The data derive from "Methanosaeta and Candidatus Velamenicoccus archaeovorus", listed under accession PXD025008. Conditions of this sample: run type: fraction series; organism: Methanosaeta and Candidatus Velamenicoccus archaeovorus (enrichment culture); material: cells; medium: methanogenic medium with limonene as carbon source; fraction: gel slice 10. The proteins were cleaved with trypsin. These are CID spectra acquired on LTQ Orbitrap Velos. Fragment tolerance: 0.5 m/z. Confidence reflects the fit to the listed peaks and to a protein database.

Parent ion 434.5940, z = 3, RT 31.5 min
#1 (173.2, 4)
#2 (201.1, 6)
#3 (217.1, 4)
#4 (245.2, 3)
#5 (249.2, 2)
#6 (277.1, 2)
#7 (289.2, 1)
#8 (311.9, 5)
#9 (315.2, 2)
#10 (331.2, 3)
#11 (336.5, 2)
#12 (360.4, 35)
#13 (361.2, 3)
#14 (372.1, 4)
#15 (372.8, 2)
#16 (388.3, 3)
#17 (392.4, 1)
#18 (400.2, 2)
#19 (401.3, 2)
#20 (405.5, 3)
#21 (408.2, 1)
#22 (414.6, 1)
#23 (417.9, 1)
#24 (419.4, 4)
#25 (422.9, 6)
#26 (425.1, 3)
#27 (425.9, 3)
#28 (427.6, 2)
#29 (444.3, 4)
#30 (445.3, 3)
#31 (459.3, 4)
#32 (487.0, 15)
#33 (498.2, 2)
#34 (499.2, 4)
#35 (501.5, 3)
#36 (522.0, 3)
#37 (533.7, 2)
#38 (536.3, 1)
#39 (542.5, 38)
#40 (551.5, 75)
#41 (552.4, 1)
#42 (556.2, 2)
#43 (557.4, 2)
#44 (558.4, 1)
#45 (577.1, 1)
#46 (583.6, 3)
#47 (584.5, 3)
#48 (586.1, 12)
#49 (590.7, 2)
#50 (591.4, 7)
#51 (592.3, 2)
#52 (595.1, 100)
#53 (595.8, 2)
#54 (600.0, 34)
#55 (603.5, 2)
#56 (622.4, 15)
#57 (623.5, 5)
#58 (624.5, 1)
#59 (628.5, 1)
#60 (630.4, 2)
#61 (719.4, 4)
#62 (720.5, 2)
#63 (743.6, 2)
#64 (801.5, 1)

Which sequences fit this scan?
LSETKLEIVAAK
Match confidence: 0.99

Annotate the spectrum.
388.3 (y4), 501.5 (y5), 743.6 (y7), 487.0 (y9²⁺), 551.5 (y10²⁺), 595.1 (y11²⁺), 586.1 (y11-H2O²⁺), 173.2 (a2), 542.5 (b10²⁺ or y10-H2O²⁺)

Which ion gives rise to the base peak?
At m/z 595.1: y11²⁺, corresponding to the last 11 residues (SETKLEIVAAK), charge 2+.

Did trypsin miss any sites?
Missed sites: 1, after K5.